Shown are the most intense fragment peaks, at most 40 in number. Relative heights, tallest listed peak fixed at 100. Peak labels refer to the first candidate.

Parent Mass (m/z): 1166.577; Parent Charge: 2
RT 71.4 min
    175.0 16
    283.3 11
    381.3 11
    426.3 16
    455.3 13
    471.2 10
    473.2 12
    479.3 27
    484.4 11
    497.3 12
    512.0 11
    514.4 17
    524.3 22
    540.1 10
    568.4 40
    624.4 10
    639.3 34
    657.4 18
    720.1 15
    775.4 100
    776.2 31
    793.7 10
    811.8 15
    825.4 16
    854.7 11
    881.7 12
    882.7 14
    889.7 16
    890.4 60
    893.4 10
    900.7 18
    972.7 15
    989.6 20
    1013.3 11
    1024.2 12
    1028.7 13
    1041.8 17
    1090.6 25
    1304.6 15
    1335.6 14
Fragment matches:
175.0: y1+
775.4: y7+
890.4: y8+
989.6: y9+
1090.6: y10+
1304.6: y12+
473.2: b6+
657.4: b8+
900.7: b11+
1028.7: b12+
283.3: b4-H2O+
455.3: b6-H2O+
568.4: b7-H2O+
639.3: b8-H2O+
882.7: b11-H2O+
776.2: y7+ isotope
Hits:
1. AAASATLASGVQTLTVDPDEAGMR [highly likely]
Modifications: none
Chemical formula: C96H162N28O37S
Calculated mass: 2331.1376 Da
Share of listed intensity explained: 57%
Cleavages seen: 9 of 23
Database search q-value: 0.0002
Order not shown by the fragments: A1-T6, L7-A8, S9-V11, T13-L14, P18-M23

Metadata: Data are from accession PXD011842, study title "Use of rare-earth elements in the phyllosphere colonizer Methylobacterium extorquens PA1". This sample is of Methylorubrum extorquens PA1 origin. Conditions of this sample: strain: PA1; material: bacterial cells. The sample was digested using trypsin. Mass spectrometer Orbitrap Fusion, fragmentation HCD. Low-resolution MS/MS; allow 0.5 m/z on fragment masses.